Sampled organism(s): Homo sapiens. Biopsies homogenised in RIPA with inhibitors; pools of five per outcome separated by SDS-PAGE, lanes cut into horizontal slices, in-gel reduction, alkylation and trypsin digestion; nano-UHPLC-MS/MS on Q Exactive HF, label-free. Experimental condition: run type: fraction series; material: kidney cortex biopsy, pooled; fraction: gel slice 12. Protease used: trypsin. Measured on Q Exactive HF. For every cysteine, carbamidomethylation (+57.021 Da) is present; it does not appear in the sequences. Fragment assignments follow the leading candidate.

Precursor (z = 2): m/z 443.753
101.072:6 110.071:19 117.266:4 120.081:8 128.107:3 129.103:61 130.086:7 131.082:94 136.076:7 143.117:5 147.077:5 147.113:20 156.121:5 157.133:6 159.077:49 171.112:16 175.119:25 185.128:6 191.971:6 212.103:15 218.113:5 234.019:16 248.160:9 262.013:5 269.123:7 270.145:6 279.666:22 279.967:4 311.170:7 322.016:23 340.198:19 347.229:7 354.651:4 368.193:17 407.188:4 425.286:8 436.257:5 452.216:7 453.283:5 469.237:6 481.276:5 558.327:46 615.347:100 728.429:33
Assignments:
129.103	y1-H2O
130.086	y1-NH3
131.082	a2
143.117	internal LG-CO
147.113	y1
157.133	internal AL-CO
159.077	b2
171.112	internal LG
185.128	internal AL
212.103	internal PN
248.160	y2
269.123	internal GPN
279.666	y5(2+)
311.170	b4-H2O
347.229	y3
368.193	internal GPNV
558.327	y5
615.347	y6
728.429	y7
Candidate sequences:
1. SALGPNVTK [99%]
Theoretical neutral mass: 885.4920 Da | Intensity explained: 72% | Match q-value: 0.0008 | Species: Homo sapiens | Observed mass: 885.491 Da